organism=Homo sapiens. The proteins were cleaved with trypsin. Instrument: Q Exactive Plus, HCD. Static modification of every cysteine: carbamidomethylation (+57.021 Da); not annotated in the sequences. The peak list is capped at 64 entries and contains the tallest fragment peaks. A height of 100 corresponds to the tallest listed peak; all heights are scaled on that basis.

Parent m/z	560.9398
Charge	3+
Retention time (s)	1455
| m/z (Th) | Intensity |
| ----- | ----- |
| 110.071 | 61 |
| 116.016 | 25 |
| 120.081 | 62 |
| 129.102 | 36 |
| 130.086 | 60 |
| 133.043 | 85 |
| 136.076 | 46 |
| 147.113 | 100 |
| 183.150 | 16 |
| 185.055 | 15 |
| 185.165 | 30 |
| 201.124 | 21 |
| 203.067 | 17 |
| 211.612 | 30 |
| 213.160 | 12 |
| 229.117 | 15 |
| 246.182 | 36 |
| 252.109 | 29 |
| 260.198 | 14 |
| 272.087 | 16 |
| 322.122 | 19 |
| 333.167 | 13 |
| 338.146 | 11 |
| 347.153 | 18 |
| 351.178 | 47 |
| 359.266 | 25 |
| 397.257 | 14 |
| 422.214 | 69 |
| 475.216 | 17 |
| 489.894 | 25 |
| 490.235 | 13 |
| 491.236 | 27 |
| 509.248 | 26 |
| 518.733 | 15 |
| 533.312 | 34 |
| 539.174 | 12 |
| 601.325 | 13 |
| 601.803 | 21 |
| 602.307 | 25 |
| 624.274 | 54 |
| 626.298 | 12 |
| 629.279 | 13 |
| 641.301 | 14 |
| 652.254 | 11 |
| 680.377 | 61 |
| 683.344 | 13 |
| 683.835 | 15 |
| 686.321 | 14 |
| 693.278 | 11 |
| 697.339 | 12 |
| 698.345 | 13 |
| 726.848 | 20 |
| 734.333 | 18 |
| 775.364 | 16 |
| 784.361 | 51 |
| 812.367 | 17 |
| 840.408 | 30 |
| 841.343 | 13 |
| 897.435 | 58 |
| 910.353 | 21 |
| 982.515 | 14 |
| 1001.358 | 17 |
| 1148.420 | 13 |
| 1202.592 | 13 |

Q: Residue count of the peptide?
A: 14 amino acid residues.

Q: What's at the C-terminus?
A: Lysine, written K.

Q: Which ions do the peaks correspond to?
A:
mz,ion
147.11,y1 +K
260.20,y2 +I
397.26,y3 +H
982.52,y8
1202.59,y10 +GY
601.80,y10(2+)
683.34,y11(2+) +Y
726.85,y12(2+) +S
784.36,y13(2+) +N(deam)
229.12,b2 +IN(deam)
129.10,y1-H2O
130.09,y1-NH3
775.36,y13-H2O(2+)
201.12,a2
110.07,H immonium
136.08,Y immonium
602.31,y10(2+) 13C

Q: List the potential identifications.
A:
1. IN(deam)SYGYGDHYIHIK (confidence 99%)

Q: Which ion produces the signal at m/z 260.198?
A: The peak at m/z 260.198 is y2: the last 2 residues (IK), charge 1+.